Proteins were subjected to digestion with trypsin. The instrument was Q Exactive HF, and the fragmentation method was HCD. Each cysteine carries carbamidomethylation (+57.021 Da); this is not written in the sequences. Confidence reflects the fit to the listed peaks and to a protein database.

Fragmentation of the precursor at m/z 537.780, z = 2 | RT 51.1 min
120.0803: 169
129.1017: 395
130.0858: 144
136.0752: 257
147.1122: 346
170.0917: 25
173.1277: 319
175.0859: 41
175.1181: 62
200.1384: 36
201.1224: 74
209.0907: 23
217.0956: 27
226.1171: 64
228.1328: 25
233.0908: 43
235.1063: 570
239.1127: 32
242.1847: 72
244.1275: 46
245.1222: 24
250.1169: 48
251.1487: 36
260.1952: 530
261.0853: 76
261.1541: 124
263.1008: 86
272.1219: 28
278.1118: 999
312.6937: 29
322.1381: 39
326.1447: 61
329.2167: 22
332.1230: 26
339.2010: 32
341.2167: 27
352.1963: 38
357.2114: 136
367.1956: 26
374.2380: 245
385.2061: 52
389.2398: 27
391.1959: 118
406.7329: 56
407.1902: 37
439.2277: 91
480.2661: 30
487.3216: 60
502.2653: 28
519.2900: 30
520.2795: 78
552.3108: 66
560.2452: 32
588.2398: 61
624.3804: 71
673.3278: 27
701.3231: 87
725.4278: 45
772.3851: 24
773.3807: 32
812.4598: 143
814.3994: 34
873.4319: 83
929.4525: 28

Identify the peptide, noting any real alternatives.
DFSTHLINK [0.99]

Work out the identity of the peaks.
a2 (235.1063), y1-H2O (129.1017), y1 (147.1122), y3 (374.2380), immonium F (120.0803), y1-NH3 (130.0858), y7 (812.4598), y3-NH3 (357.2114), y2 (261.1541), STHL internal (439.2277), b6 (701.3231), b2 (263.1008), y5 (624.3804), STH internal (326.1447), b5 (588.2398), y4 (487.3216), y7++ (406.7329), y2-NH3 (244.1275), y6 (725.4278), a3 (322.1381), THL internal (352.1963), b7 (814.3994), a5 (560.2452), y8++ (480.2661), y5++ (312.6937), a6 (673.3278), LIN internal (341.2167), b3-H2O (332.1230)

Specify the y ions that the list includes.
y1, y2, y3, y4, y5, y6, y7 and y8.